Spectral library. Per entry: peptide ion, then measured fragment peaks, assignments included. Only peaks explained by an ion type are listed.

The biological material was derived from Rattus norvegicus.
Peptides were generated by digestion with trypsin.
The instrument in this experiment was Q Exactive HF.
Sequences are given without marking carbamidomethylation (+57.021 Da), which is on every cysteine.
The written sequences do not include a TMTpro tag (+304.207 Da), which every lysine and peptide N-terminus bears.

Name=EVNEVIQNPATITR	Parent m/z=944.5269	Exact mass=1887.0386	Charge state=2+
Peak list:
175.119 ... 3 y1
305.214 ... 1 tag ion
406.262 ... 1 a1
434.257 ... 8 b1
533.325 ... 3 b2
641.361 ... 1 y6-NH3
647.369 ... 2 b3
658.388 ... 5 y6
748.416 ... 1 a4
755.405 ... 1 y7-NH3
772.431 ... 3 y7
776.411 ... 7 b4
847.484 ... 1 a5
875.479 ... 8 b5
900.489 ... 4 y8
988.563 ... 6 b6
1013.574 ... 5 y9
1112.642 ... 5 y10
1116.622 ... 3 b7
1230.665 ... 4 b8
1241.685 ... 3 y11
1338.704 ... 2 y12-NH3
1355.728 ... 7 y12
1454.796 ... 9 y13
1888.045 ... 100 p
Confidence: 99%

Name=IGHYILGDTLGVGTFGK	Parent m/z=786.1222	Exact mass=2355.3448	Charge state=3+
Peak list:
110.071 ... 24 imm H
120.081 ... 23 imm F
136.076 ... 33 imm Y
305.214 ... 14 tag ion
418.298 ... 14 b1
451.320 ... 50 y1
508.341 ... 41 y2
584.384 ... 12 a3
612.379 ... 85 b3
655.410 ... 28 y3
747.447 ... 18 a4
756.459 ... 16 y4
775.442 ... 100 b4
813.479 ... 55 y5
860.531 ... 20 a5
888.526 ... 77 b5
969.569 ... 26 y7
1001.611 ... 34 b6
1173.659 ... 49 b8
1256.696 ... 47 b9-H2O
1274.706 ... 31 b9
1444.813 ... 32 b11
Confidence: 99%